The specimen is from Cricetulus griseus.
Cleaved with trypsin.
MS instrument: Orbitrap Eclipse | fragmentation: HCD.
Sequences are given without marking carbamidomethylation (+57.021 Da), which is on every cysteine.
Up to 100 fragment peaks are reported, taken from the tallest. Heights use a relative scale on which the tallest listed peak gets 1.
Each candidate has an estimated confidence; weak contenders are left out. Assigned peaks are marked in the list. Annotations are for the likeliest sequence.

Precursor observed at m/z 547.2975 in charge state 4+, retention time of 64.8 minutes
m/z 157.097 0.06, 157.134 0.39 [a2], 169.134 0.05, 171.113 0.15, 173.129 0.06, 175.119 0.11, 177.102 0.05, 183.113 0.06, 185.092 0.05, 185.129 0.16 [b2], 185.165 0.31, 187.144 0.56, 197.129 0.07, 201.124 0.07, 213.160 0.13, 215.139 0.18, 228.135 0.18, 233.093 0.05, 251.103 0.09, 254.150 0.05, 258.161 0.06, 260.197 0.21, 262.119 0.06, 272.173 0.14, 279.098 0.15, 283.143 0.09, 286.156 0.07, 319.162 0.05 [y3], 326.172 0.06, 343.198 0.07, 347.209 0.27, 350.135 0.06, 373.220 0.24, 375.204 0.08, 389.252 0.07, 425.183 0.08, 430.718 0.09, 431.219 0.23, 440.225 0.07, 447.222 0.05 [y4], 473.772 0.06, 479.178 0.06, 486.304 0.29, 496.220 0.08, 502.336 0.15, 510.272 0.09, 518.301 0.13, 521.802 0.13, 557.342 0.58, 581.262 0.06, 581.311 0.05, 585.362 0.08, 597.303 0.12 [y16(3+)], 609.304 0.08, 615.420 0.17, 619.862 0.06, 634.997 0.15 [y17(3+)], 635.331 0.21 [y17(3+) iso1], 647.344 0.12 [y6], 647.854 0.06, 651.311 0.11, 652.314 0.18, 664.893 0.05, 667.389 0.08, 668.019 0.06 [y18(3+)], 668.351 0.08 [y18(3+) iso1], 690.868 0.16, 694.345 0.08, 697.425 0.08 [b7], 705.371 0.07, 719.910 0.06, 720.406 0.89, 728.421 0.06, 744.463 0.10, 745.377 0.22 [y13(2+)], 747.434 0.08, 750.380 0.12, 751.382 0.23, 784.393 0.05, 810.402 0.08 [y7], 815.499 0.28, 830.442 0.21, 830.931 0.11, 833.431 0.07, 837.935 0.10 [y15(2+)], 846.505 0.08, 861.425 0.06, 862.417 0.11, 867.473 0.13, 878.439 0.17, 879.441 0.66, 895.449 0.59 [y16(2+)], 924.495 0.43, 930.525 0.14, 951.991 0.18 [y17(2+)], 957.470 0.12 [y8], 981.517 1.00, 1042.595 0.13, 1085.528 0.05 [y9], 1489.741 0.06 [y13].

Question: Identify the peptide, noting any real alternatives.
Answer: ALVLN(deam)GKPGHLQFYSLQGDK
Probability correct: 95%

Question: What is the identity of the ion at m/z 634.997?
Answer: The peak at m/z 634.997 is assigned to y17(3+), which represents the last 17 residues (LNGKPGHLQFYSLQGDK), charge 3+.

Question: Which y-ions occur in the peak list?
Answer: y3, y4, y6, y7, y8, y9, y13, y15, y16, y17 and y18.

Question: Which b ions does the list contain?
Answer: b2 and b7.

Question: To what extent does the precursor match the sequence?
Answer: The calculated m/z comes out at 547.2956, for an error of +3.5 ppm.